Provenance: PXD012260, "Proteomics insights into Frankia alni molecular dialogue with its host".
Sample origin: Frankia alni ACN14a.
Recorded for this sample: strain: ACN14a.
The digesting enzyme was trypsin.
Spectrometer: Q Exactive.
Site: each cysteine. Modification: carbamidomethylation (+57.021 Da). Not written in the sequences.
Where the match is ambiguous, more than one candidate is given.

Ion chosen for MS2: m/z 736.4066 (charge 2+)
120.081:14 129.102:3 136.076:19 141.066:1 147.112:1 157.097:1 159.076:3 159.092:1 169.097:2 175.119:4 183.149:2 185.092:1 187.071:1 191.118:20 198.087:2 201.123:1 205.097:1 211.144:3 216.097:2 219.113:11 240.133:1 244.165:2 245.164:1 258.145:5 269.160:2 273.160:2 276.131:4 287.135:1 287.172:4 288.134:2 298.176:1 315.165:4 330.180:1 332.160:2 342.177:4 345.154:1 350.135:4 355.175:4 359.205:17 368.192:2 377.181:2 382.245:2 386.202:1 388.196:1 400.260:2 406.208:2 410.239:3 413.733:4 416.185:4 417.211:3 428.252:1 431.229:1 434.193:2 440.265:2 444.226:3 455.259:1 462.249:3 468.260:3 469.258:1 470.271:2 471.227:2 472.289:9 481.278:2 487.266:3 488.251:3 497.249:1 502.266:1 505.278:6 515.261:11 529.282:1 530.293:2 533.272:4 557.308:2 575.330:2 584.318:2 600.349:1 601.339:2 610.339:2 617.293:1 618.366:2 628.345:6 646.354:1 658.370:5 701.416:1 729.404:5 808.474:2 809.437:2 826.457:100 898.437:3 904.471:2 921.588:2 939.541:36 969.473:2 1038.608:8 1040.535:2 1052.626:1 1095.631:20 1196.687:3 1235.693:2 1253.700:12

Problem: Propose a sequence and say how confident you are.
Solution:
- AFGTGVLPAWLPSR (very high, 99%)

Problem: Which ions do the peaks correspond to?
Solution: 826.457 [y7]; 939.541 [y8]; 191.118 [a2]; 1095.631 [y10]; 359.205 [y3]; 120.081 [F immonium]; 1253.700 [y12]; 219.113 [b2]; 515.261 [b6-18]; 472.289 [y4]; 1038.608 [y9]; 628.345 [b7-18]; 505.278 [a6]; 658.370 [y5]; 729.404 [y6]; 258.145 [int TGV]; 413.733 [y7^2]; 175.119 [y1]; 342.177 [y3-17]; 355.175 [int PAW]; 533.272 [b6]; 276.131 [b3]; 315.165 [int GTGV]; 159.076 [int GT]; 468.260 [int LPAW]; 129.102 [int GV-28]; 1196.687 [y11]; 211.144 [int LP]; 377.181 [b4]; 809.437 [y7-17]; 183.149 [int LP-28]; 198.087 [int GTG-18]; 216.097 [int GTG]; 169.097 [int PA]; 470.271 [y8^2]; 1235.693 [y12-18]; 159.092 [W immonium]; 240.133 [int TGV-18]; 157.097 [int GV]; 185.092 [int PS]; 205.097 [int FG]; 141.066 [int GT-18]; 298.176 [int LPS]; 646.354 [b7]; 455.259 [y4-17]

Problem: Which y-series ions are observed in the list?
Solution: y1, y3, y4, y5, y6, y7, y8, y9, y10, y11 and y12.

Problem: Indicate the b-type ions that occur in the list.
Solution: b2, b3, b4, b6 and b7.

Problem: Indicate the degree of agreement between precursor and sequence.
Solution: Since the calculated m/z is 736.4064, the error works out to +0.2 ppm.